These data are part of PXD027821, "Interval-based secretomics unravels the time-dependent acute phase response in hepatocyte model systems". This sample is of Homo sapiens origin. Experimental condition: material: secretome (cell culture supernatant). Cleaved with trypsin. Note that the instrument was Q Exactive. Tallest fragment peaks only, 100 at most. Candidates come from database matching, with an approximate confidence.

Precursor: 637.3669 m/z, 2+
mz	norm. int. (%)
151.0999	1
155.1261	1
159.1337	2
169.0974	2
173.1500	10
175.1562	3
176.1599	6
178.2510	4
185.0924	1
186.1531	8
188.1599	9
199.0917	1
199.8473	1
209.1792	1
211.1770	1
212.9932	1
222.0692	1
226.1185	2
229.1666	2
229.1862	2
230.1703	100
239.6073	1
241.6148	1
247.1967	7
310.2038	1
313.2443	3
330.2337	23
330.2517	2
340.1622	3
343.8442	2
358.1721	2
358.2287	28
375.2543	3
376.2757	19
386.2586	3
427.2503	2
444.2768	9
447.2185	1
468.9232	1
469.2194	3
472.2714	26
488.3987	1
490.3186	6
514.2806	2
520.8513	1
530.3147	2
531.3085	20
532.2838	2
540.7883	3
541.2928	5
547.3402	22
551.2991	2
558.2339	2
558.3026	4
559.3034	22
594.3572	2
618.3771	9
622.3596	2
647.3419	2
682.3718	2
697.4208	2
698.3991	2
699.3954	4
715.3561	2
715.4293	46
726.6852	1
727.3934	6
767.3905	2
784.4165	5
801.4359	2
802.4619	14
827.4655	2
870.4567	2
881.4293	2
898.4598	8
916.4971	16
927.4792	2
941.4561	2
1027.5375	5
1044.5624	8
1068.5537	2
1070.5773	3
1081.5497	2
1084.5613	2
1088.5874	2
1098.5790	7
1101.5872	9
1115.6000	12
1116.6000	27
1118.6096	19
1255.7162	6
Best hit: [TMT6plex]-QNSPAGNK[TMT6plex] - 99%
Elemental formula: C48[13C]8H94N14[15N]2O17; Calculated mass: 1272.7192 Da; Precursor error: +0.0 ppm; Matched intensity: 64%; Backbone bonds with an ion: 7 of 7; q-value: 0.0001; From protein: Ataxin-2 (ATXN2, Q99700); Neutral mass: 1272.719 Da; Residues the ladder does not order: none
Assignments: whole tag 230.1703 | y(5) 715.4293 | b(1) 358.2287 | b(2) 472.2714 | a(1) 330.2337 | b(3) 559.3034 | y(3) 547.3402 | a(3) 531.3085 | y(1) 376.2757 | y(7) 916.4971 | y(6) 802.4619 | a(2) 444.2768 | y(4) 618.3771 | b(7) 898.4598 | b(5) 727.3934 | y(2) 490.3186 | b(3)-H2O 541.2928 | b(6) 784.4165 | a(5) 699.3954 | internal-PAGN 340.1622 | y(5)-NH3 698.3991 | b(7)-NH3 881.4293 | b(6)-NH3 767.3905 | internal-PAG 226.1185 | internal-PA 169.0974 | y(3)-NH3 530.3147 | internal-SP 185.0924